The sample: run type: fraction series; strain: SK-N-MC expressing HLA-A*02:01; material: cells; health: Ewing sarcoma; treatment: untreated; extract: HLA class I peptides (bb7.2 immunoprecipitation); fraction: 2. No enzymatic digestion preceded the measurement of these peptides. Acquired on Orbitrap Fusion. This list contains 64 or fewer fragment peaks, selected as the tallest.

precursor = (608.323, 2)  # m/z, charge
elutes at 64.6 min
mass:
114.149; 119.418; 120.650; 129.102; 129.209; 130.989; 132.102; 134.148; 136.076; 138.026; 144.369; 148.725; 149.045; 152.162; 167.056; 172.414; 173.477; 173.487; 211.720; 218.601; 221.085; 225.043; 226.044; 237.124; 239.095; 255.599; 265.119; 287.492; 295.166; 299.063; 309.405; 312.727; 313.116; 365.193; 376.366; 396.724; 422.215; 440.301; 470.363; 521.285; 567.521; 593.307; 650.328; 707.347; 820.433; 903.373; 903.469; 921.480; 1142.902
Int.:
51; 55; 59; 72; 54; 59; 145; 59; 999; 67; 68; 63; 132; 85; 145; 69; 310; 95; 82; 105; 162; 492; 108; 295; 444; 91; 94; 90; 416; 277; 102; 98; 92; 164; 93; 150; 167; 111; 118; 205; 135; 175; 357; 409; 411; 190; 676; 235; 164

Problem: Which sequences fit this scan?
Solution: VQHGVEGLTYL (99%)

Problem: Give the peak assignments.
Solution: immonium Y (136.08) | b9-H2O (903.47) | y2 (295.17) | b8 (820.43) | b7 (707.35) | b6 (650.33) | TY-CO internal (237.12) | b9 (921.48) | b5 (521.29) | b4 (422.22) | b3 (365.19) | y1 (132.10) | TY internal (265.12)

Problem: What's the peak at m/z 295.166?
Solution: At m/z 295.166: y2, corresponding to the last 2 residues (YL), charge 1+.

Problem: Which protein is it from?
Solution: COMM domain-containing protein 2 (COMMD2, Q86X83), residues 58 to 68.

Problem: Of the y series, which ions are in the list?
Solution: y1 and y2.

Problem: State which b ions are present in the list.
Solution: b3, b4, b5, b6, b7, b8 and b9.